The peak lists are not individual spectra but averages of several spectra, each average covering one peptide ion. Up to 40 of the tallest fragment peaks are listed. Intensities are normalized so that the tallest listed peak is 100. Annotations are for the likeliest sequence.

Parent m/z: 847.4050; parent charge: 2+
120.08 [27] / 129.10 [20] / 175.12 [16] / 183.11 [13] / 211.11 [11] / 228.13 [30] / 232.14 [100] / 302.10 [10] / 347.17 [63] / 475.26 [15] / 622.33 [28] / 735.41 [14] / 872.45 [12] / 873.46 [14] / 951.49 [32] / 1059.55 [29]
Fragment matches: {"Imm-F": 120.08, "y1": 175.12, "b2-NH3": 211.11, "b2": 228.13, "y2": 232.14, "int(ADD)": 302.10, "y3": 347.17, "y4": 475.26, "y5": 622.33, "y6": 735.41, "y8": 951.49}
Hits:
1. LNADDDVSEIFKN(+0.98)GR	99%
Mods: deamidation on N13 | Monoisotopic mass: 1692.7955 Da | Intensity explained: 80% | Organism: Escherichia coli | Order not shown by the fragments: L1-N2, A3-V7, S8-E9

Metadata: This sample is of Escherichia coli origin. For these spectra the fragmentation method was HCD.